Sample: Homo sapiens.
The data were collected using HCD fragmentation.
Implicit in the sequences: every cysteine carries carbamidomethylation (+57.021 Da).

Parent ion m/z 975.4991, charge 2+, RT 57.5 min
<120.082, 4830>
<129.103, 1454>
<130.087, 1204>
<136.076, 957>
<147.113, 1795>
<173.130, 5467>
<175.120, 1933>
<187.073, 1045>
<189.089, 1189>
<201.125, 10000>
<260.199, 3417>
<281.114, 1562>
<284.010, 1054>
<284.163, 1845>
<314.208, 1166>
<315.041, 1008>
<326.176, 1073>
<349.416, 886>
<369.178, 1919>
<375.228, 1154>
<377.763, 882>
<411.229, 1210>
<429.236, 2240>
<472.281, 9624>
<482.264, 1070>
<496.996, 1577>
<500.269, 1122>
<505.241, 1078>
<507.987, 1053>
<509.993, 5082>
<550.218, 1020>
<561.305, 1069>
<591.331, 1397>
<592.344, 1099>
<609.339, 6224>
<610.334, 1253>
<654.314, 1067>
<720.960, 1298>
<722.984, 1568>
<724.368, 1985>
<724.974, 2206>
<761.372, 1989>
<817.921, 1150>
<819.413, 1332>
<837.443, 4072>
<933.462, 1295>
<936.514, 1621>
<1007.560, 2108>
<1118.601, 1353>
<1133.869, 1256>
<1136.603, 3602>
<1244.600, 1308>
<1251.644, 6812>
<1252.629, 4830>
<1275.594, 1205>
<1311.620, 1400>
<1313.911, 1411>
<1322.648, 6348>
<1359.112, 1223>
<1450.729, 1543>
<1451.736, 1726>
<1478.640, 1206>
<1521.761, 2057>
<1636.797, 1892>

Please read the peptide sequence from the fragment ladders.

Charge 2+ and m/z 975.4991 put the neutral mass of the precursor at 1948.984 Da.

With water plus a proton (19.018) as the starting point, the y ladder from the C-terminus reads:
y1 147.113: +128.095 = K
y2 260.199: +113.086 = L/I
y3 375.228: +115.029 = D
y4 472.281: +97.053 = P
y5 609.339: +137.058 = H
y6 724.368: +115.029 = D
y7 837.443: +113.075 = L/I
y8 936.514: +99.071 = V
y9 1007.560: +71.046 = A
y10 1136.603: +129.043 = E
y11 1251.644: +115.041 = D
y13 1450.729: +199.085 = a gap that may be A + Q (this step gives no order)
y14 1521.761: +71.032 = A
y15 1636.797: +115.036 = D
Gap between the last y ion and the whole peptide (MH+): 313.19 = residues not identified by this step

b series, reading in from the N-terminus, initial value a proton (1.007):
b2 201.125: +200.118 = a gap that may be L/I + S, or T + V (this step gives no order)
b3 314.208: +113.083 = L/I
b4 429.236: +115.028 = D
b5 500.269: +71.033 = A

From these steps alone: (200.118 Da)LDA(199.085 Da)DEAVLDHPDLK. Any L could be I.

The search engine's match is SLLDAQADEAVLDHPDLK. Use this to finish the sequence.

200.118 Da is SL, whose residues add up to 200.116.
199.085 Da is QA, whose residues add up to 199.096.
Its calculated mass is 1948.974 Da, and the precursor gives 1948.984.

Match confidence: 99%
Identified fragments: 129.10 -> y1-H2O, 130.09 -> y1-NH3, 147.11 -> y1, 173.13 -> a2, 187.07 -> internal DA, 201.13 -> b2, 260.20 -> y2, 314.21 -> b3, 326.18 -> internal PDL, 375.23 -> y3, 411.23 -> b4-H2O, 429.24 -> b4, 472.28 -> y4, 482.26 -> b5-H2O, 500.27 -> b5, 591.33 -> y5-H2O, 609.34 -> y5, 610.33 -> b6-H2O, 724.37 -> y6, 761.37 -> y14++, 837.44 -> y7, 936.51 -> y8, 1007.56 -> y9, 1118.60 -> y10-H2O, 1136.60 -> y10, 1251.64 -> y11, 1322.65 -> y12, 1450.73 -> y13, 1451.74 -> y13 13C, 1521.76 -> y14, 1636.80 -> y15